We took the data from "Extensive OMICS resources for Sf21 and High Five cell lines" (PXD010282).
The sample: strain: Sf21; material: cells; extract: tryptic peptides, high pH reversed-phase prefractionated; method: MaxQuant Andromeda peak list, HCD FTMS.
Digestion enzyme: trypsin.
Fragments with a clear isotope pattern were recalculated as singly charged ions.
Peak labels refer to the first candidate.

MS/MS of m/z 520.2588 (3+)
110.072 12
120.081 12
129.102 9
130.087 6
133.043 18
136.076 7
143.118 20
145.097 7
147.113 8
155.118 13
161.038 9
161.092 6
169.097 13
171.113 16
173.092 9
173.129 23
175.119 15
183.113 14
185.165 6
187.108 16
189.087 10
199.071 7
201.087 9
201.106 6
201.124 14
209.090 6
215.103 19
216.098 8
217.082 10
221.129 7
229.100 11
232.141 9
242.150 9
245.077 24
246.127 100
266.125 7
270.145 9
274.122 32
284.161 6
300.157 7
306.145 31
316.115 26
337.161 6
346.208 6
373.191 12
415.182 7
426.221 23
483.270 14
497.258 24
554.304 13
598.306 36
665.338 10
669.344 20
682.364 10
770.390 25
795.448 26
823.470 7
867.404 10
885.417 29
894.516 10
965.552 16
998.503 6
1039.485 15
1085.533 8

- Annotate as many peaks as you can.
  110.07 is immonium H | 133.04 is a1 | 145.10 is int TA-CO | 161.09 is int TS-CO | 173.09 is int TA | 173.13 is int VT-CO | 175.12 is y1 | 183.11 is int VT-H2O | 189.09 is int TS | 199.07 is int DT-H2O | 201.12 is int VT | 217.08 is int DT | 232.14 is y2 | 246.13 is a2 | 266.13 is int AGH | 274.12 is b2 | 373.19 is b3 | 426.22 is y4 | 497.26 is y5 | 598.31 is y6 | 669.34 is y7 | 770.39 is y8 | 867.40 is y9-H2O | 885.42 is y9 | 998.50 is y10 | 1085.53 is y11

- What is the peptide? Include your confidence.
  C[Carbamidomethyl]LVTSLDTATAGHGR (secure)

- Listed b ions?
  b2 and b3.

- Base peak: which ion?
  That's a2 at m/z 246.127, in other words the first 2 residues (CL), charge 1+, minus CO.

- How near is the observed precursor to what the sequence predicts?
  -1.5 ppm, based on a calculated m/z of 520.2596.